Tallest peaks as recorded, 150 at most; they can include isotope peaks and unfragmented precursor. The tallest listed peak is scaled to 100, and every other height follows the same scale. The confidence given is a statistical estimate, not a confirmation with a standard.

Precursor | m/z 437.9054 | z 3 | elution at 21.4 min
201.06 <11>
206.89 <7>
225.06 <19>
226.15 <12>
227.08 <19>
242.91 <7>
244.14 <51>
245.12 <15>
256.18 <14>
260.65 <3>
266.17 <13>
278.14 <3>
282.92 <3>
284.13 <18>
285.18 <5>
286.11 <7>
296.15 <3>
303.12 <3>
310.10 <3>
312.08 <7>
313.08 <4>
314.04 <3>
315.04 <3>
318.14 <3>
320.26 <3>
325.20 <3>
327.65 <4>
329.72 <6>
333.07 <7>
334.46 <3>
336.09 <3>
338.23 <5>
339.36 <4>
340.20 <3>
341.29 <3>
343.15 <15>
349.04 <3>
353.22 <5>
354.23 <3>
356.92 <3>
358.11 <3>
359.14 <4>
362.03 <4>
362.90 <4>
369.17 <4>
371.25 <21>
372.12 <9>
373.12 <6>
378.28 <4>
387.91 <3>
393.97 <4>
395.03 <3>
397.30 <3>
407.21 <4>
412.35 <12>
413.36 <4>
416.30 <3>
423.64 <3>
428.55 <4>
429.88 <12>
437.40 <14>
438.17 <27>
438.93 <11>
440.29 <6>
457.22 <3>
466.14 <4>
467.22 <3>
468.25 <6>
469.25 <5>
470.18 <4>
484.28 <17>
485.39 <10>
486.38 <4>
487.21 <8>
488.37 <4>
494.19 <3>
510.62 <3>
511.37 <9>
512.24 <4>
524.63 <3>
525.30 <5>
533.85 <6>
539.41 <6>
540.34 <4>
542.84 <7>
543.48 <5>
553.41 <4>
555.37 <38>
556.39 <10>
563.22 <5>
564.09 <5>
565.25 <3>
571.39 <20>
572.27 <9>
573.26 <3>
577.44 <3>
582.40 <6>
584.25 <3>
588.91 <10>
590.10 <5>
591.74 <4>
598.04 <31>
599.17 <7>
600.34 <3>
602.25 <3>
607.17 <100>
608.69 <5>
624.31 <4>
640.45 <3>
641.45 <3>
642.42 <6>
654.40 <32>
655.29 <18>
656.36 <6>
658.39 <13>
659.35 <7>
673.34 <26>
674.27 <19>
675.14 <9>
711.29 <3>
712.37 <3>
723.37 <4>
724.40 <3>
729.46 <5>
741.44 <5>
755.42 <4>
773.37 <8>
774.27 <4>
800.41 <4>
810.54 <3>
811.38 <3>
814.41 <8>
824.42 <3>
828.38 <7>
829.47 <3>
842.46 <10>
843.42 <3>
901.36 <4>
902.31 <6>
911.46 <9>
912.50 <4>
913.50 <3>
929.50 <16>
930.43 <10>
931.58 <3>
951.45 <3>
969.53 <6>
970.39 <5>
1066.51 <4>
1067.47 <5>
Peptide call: VSRPVDSSLSHK
Estimated confidence: secure
Elemental formula: C55H94N18O19
Matched intensity: 31%
Backbone bonds with an ion: 9 of 11
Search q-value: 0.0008
Observed mass: 1310.694 Da
Stretches of unproven order: S2-R3, H11-K12
What each peak is: 266.17 y2-H2O+, 284.13 y2+, 343.15 b3+, 371.25 y3+, 440.29 b4+, 484.28 y4+, 511.37 a5+, 539.41 b5+, 571.39 y5+, 572.27 y5+ M+1, 598.04 y11-H2O++, 607.17 y11++, 654.40 b6+, 655.29 b6+ M+1, 658.39 y6+, 659.35 y6+ M+1, 741.44 b7+, 773.37 y7+, 774.27 y7+ M+1, 828.38 b8+, 829.47 b8+ M+1, 969.53 y9+, 970.39 y9+ M+1

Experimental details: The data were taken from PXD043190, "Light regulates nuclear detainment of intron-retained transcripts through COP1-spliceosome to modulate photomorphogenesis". Origin (species): Arabidopsis thaliana. Sample details: genotype: DCS6 overexpression (YFP tag); treatment: immunoprecipitation bait DCS6 (YFP tag). Digestion protease: trypsin. Data were collected with HCD fragmentation on Orbitrap Fusion. Fragment tolerance: 0.5 m/z.